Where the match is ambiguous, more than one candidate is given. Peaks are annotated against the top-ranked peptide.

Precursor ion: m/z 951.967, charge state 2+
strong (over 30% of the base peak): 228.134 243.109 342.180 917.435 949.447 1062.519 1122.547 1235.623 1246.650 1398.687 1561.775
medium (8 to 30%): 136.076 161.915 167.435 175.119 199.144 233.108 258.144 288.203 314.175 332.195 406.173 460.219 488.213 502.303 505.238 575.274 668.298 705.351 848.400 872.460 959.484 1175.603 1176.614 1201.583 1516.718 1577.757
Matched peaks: 502.303 (y4), 959.484 (y8), 1122.547 (y9), 1235.623 (y10), 1398.687 (y11), 1561.775 (y12), 243.109 (b3), 342.180 (b4), 505.238 (b5), 668.298 (b6), 258.144 (y2-NH3), 488.213 (b5-NH3), 136.076 (immonium Y)
Ranked matches:
1. GGQVYYLYNDVENIQK - 90%
Chemical formula: C86H127N21O28; Monoisotopic mass: 1901.9159 Da; Share of listed intensity explained: 47%; Cleavages seen: 7 of 15; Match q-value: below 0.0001; Protein: Transcription-repair-coupling factor (mfd, P30958); Neutral mass: 1901.919 Da; Residues the ladder does not order: G1-Q3, N9-E12, N13-K16
Probable second peptide in the scan: GAVVDNTALLTC(cam)LNEGQK [z=2] - 228.134 (b3), 332.195 (y3), 848.400 (y7), 949.447 (y8), 1246.650 (y11)

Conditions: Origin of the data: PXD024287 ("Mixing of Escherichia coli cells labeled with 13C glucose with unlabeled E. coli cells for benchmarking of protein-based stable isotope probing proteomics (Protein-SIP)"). Sample source (organism): Escherichia coli. Recorded for this sample: strain: K-12; material: cell pellet; medium: M9 minimal medium with glucose. Digest: trypsin. Measured on Q Exactive Plus (HCD).